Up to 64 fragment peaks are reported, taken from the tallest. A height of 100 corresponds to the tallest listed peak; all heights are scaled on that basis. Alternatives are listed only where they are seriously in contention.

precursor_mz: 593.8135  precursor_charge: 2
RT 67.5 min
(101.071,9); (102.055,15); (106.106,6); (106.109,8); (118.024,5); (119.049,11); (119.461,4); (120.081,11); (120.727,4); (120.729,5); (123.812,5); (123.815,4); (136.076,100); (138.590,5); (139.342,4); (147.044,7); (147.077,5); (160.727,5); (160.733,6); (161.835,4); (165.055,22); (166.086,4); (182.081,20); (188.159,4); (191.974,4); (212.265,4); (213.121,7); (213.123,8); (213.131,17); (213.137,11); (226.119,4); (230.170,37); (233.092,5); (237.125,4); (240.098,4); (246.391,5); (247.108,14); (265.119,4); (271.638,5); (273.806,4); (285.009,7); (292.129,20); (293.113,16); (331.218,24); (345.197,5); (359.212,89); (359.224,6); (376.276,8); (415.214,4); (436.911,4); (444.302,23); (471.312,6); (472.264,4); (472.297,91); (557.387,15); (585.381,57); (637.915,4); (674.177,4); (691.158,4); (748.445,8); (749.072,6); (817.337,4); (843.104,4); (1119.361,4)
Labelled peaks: y1 +Y 182.081, b1 +(tmt)-E 359.212, b2 +L 472.297, b3 +L 585.381, b4 +Y 748.445, y2-H2O 292.129, y2-NH3 293.113, a1 331.218, a2 444.302, a3 557.387, imm. Q 101.071, imm. E 102.055, imm. Y 136.076, tag ion 230.170
Candidate peptides:
- (tmt)-ELLYEQY (0.90)
Modifications: a TMT 6/10/11-plex tag on the N-terminus; Theoretical neutral mass: 1185.6120 Da; Explained intensity: 63%; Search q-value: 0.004; Protein match: Probable cleavage and polyadenylation specificity factor subunit 2 (Cpsf100, Q9V3D6); Residues: 747-753; Species: Drosophila melanogaster

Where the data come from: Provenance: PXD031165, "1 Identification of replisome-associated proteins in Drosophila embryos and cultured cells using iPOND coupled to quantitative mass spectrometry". Organism of origin: Drosophila melanogaster. Sample conditions: material: whole embryos; time: 3-5 h after egg laying (post-MZT); extract: iPOND streptavidin pull-down of EdU-labelled nascent chromatin; multiplexed conditions: EdU pulse and thymidine chase replicates. Proteins were proteolysed with trypsin. Dissociation method: HCD.